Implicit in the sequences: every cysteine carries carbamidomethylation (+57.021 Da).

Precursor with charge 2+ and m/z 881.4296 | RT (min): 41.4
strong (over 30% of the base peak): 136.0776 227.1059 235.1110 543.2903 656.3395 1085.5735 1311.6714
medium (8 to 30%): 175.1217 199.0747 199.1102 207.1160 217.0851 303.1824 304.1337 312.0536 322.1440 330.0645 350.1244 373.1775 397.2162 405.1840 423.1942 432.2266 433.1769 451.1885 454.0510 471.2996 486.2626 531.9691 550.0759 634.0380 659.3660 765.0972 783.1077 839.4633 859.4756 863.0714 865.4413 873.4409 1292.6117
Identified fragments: 136.08 [immonium Y], 175.12 [y1+], 199.07 [SE-H2O internal], 199.11 [EP-CO internal], 207.12 [a2+], 217.09 [SE internal], 227.11 [EP internal], 235.11 [b2+], 303.18 [y2+], 304.13 [b3-H2O+], 322.14 [b3+], 423.19 [a4+], 432.23 [y3+], 433.18 [b4-H2O+], 451.19 [b4+], 543.29 [y9++], 656.34 [y11++], 859.48 [y7+], 1085.57 [y9+], 1311.67 [y11+]
Best candidate: YASEPEPESINIEQR
Match confidence: very high, 99%
Competing matches: none
Modifications: none; Chemical formula: C75H116N20O29; Precursor error: +13.0 ppm; Bonds covered: 8 of 14; From protein: Phospholipase A2-like central domain-containing protein (BTBSAS_310003, A0A2X0RXP2); Protein positions: 29-43; Protein's organism: Brochothrix thermosphacta; Observed mass: 1760.845 Da; Cleavage: one end was not made by the enzyme

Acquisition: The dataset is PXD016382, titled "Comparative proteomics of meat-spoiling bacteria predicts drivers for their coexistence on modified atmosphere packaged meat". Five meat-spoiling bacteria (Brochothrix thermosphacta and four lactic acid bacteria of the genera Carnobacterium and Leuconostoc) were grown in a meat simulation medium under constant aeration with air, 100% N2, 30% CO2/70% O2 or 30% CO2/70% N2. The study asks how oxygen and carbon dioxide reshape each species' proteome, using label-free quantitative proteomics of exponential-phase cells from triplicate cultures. Experimental condition: material: bacterial cells; medium: meat simulation medium; time: exponential growth phase. Protein digestion was performed with trypsin. Acquisition: HCD on Q Exactive HF-X.